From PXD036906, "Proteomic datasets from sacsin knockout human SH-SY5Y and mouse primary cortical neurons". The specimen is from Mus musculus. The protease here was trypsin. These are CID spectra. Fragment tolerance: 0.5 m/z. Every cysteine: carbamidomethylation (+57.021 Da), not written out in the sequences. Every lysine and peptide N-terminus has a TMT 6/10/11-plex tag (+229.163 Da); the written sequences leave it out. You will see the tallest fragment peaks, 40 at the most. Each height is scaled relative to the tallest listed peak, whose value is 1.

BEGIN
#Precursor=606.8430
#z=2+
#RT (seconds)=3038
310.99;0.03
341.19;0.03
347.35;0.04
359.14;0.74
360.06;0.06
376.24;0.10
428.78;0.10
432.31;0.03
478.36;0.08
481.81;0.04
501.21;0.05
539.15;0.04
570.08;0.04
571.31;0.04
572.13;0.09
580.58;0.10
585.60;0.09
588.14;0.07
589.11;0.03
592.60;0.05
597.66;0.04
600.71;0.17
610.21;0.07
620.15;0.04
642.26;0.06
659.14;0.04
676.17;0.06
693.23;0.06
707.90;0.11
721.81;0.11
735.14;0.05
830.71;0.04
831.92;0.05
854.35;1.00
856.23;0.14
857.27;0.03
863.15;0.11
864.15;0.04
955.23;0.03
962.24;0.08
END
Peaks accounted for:
359.14  y3 +PSR
571.31  y5 +PD
642.26  b4
854.35  b6 +PD
341.19  y3-18
501.21  a3
360.06  y3 iso1
Peptide call: LEGLPDPSR
P(correct): 0.70